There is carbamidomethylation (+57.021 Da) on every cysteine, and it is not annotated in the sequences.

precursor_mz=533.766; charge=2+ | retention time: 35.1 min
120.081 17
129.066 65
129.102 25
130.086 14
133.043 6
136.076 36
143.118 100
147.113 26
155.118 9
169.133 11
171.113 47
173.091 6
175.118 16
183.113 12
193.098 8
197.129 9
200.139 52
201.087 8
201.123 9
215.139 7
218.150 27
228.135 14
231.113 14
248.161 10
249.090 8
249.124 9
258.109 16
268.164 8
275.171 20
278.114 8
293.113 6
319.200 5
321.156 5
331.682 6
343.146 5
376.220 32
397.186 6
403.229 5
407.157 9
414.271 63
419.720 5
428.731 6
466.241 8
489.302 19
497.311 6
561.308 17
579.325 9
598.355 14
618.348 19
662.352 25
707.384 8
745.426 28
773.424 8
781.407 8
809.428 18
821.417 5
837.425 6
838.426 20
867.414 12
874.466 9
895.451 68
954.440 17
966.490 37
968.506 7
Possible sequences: {"GAEFTM[Oxidation]PVAK": "very high, 99%"}
Modifications: oxidation on M6
Molecular formula: C47H75N11O15S
Taxon: Cupriavidus metallidurans
Precursor neutral mass: 1065.517 Da
Stretches of unproven order: G1-A2, P7-V8
Peaks accounted for: y1 at 147.113, y2 at 218.150, y4 at 414.271, y5 at 561.308, y6 at 662.352, y6^2+ at 331.682, y7 at 809.428, b2 at 129.066, b3 at 258.109, y1-H2O at 129.102, y1-NH3 at 130.086, y2-H2O at 200.139, y2-NH3 at 201.123, y5-CH4SO at 497.311, y6-CH4SO at 598.355, y7-CH4SO at 745.426, y8-CH4SO at 874.466, internal PVA at 268.164, Imm-F at 120.081
Likely co-fragmented peptide: VAGGYELTGAK/2 at m/z 533.28, with b2 at 171.113, b3 at 228.135, y3 at 275.171, y4 at 376.220, y5 at 489.302, y6 at 618.348, y7 at 781.407, y8 at 838.426, y9 at 895.451, y10 at 966.490

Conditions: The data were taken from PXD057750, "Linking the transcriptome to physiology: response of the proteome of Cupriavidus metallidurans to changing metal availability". Sample organism: Cupriavidus metallidurans CH34. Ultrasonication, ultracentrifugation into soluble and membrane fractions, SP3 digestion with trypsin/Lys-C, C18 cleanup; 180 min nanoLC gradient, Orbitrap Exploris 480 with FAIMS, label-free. Conditions of this sample: medium: Tris-buffered mineral salt medium with sodium gluconate. The peptides come from proteins digested with trypsin. Fragmentation was carried out by HCD, with Orbitrap Exploris 480 as the instrument.